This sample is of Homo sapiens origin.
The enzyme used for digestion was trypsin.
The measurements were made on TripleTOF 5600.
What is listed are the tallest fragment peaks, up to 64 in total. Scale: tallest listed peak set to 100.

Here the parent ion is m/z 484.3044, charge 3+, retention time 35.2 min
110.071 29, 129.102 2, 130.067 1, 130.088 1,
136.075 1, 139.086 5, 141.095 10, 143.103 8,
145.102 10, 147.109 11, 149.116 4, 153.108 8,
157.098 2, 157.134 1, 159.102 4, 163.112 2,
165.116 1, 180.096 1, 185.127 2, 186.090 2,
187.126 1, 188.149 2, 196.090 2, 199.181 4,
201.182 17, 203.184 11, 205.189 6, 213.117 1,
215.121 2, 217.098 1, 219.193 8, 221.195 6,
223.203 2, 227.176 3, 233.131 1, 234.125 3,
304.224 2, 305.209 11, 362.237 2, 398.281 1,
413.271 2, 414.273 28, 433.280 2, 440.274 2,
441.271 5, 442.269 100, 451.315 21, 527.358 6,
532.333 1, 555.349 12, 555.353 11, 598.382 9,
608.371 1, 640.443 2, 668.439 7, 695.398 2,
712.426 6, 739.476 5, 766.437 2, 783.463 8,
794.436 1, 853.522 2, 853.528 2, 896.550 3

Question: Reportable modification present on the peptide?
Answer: Yes, it is modified: an iTRAQ 8-plex tag on the N-terminus and an iTRAQ 8-plex tag on K7.

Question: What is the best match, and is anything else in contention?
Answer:
- [iTRAQ8plex]-HILANFK[iTRAQ8plex] [high]

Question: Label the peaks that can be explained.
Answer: imm. H (110.071), int(LA-CO) (157.134), int(LA) (185.127), int(IL-CO) (199.181), int(IL) (227.176), intact tag (305.209), a1 (414.273), y5-NH3++ (440.274), b1 (442.269), y1 (451.315), a2 (527.358), b2 (555.353), y2 (598.382), a3 (640.443), b3 (668.439), y3-NH3 (695.398), y3 (712.426), b4 (739.476), y4-NH3 (766.437), y4 (783.463), b5 (853.522), y5 (896.550)

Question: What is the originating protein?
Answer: Translationally-controlled tumor protein (TPT1, P13693), residues 124 to 130 (not unique: other genes encoding it, 1).

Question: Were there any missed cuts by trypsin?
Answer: No missed sites.

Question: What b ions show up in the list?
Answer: b1, b2, b3, b4 and b5.

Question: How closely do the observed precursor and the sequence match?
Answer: The calculated m/z comes out at 484.3045, for an error of -0.3 ppm.